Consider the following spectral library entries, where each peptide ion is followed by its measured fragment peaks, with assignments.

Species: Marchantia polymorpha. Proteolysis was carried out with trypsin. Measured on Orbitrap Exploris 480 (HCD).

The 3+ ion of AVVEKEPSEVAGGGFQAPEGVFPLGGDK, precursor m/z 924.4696
120.081 38 immonium F
129.102 18 y1-H2O
143.118 22 a2
147.113 7 y1
171.113 21 b2
199.108 10 internal EP-CO
227.102 7 internal EP
240.134 7 internal EK-H2O
258.144 7 internal EK
270.181 8 b3
276.134 6 internal FQ
284.123 8 internal PEG
291.144 6
355.197 7 internal KEP
376.182 16 y4
383.191 10 internal PEGV
390.177 6 internal GGFQ
413.202 5 internal PSEV
440.213 7 internal PLGGD
518.235 5
558.289 29 y11++
568.309 7 y6-H2O
586.318 79 y6
656.364 16 b6
733.386 41 y7
829.416 6
832.453 7 y8
889.477 32 y9
969.484 21 b9
1001.470 7 y21-NH3++
1018.521 14 y10
1068.550 14 b10
1115.571 100 y11
1139.595 12 b11
1140.570 7
1186.607 31 y12
1297.643 7 y13-NH3
1310.658 9 b14
1314.665 7 y13
1457.727 7 b15
Probability correct: 99%

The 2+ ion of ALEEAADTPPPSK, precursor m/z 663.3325
120.081 4
129.102 5 y1-H2O
136.075 5
147.113 5 y1
157.133 78 a2
185.128 47 b2
215.138 4 internal LE-CO
217.081 4 internal DT
231.097 7 internal EE-CO
234.144 5 y2
241.082 9 internal EE-H2O
243.133 8 internal LE
258.108 4 internal AAD
259.092 14 internal EE
272.124 4 internal EAA
312.118 13 internal EEA-H2O
314.170 12 b3
330.129 10 internal EEA
331.197 15 y3
383.156 5
397.207 4
410.240 4 y4-H2O
428.250 41 y4
443.213 7 b4
469.230 4
507.292 7 y5-H2O
525.302 100 y5
553.259 4
582.324 4
599.228 4
626.349 23 y6
723.366 5 y7-H2O
741.376 18 y7
812.414 34 y8
865.444 4 y9-H2O
883.449 32 y9
994.483 5 y10-H2O
1012.493 23 y10
1123.527 6 y11-H2O
1141.532 19 y11
Probability correct: 99%

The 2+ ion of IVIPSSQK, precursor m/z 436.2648
120.081 22
129.102 16 y1-H2O
130.086 4 y1-NH3
147.112 9 y1
161.092 4
171.076 3
175.119 5
185.092 4 internal PS
185.164 100 a2
189.087 6
213.159 78 b2
215.139 4
216.097 4 internal SQ
217.081 4
254.113 3 internal PSS-H2O
257.160 3 y2-H2O
258.144 7 y2-NH3
272.123 4 internal PSS
273.647 15 y5++
275.171 5 y2
362.203 13 y3
382.171 5
400.182 9 internal PSSQ
418.192 4
442.276 17
449.235 11 y4
490.297 4
513.266 3
528.276 7 y5-H2O
546.287 97 y5
555.359 5
559.307 10
641.360 6 y6-H2O
642.337 3
659.371 46 y6
660.364 18
688.398 3
758.438 9 y7
759.434 13
775.429 4
Probability correct: 99%